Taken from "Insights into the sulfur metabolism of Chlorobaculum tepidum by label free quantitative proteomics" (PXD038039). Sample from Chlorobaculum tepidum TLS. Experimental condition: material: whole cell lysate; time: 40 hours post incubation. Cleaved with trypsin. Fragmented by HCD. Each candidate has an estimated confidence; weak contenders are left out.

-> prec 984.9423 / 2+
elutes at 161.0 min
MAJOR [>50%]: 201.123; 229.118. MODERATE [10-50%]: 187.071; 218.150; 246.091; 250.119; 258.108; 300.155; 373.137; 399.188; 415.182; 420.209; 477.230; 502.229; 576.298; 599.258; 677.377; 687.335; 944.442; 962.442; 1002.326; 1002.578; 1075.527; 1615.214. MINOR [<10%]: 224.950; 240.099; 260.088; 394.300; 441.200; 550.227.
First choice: DIADAMNYIEEQVGSDAK
Conf.: 0.99
Close rivals: -
Modifications: none | Calculated mass: 1967.8782 Da | Error: -4.2 ppm | Cleavages seen: 9 of 17 | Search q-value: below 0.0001 | From protein: Cell division protein FtsZ (ftsZ, Q8KGD8) | Taxon: Chlorobaculum tepidum | Observed mass: 1967.870 Da
What each peak is:
AD internal: 187.071
a2: 201.123
y2: 218.150
b2: 229.118
EQ-H2O internal: 240.099
MN internal: 246.091
EQ internal: 258.108
GSD internal: 260.088
b3: 300.155
b4: 415.182
y4: 420.209
y5: 477.230
y6: 576.298
y7-NH3: 687.335
y9: 962.442
y10: 1075.527